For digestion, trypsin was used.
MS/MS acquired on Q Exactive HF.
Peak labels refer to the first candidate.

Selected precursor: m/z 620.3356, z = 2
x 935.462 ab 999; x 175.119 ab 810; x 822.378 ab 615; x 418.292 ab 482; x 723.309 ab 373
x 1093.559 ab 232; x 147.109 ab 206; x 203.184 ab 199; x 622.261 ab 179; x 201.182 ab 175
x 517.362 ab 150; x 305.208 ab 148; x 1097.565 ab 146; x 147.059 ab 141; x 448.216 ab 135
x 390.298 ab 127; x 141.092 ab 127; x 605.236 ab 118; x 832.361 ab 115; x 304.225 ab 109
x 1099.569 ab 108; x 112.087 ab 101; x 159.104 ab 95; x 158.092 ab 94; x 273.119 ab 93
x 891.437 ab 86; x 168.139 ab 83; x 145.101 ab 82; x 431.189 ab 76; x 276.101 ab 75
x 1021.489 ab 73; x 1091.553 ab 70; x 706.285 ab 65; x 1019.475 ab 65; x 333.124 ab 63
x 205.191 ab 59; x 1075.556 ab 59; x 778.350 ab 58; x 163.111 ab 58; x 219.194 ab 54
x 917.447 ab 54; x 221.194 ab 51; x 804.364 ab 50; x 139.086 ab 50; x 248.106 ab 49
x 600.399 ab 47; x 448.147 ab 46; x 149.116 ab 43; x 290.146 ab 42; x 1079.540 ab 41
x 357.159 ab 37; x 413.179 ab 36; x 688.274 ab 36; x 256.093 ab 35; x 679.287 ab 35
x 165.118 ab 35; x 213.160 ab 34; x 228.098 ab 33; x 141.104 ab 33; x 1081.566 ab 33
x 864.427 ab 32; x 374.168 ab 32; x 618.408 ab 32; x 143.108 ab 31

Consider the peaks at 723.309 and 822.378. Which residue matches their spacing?
The gap is 99.069, which matches valine (V), residue mass 99.068.

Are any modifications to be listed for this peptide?
Yes. The peptide carries the following: an iTRAQ 8-plex tag on the N-terminus and propionamide on C4.

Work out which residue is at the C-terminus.
R, that is, arginine.

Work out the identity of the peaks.
* 175.119 = y1
* 290.146 = y2
* 448.216 = y4
* 622.261 = y5
* 723.309 = y6
* 822.378 = y7
* 418.292 = b1
* 517.362 = b2
* 618.408 = b3
* 158.092 = y1-NH3
* 273.119 = y2-NH3
* 374.168 = y3-NH3
* 431.189 = y4-NH3
* 605.236 = y5-NH3
* 706.285 = y6-NH3
* 804.364 = y7-H2O
* 600.399 = b3-H2O
* 390.298 = a1
* 248.106 = int. TC[+71.0371]-CO
* 276.101 = int. TC[+71.0371]
* 333.124 = int. TC[+71.0371]G
* 448.147 = int. C[+71.0371]GTD
* 112.087 = imm R-NH3

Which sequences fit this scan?
1) [+304.2054]-IVTC[+71.0371]GTDR | 0.90

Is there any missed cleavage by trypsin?
Zero.

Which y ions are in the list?
y1, y2, y4, y5, y6 and y7.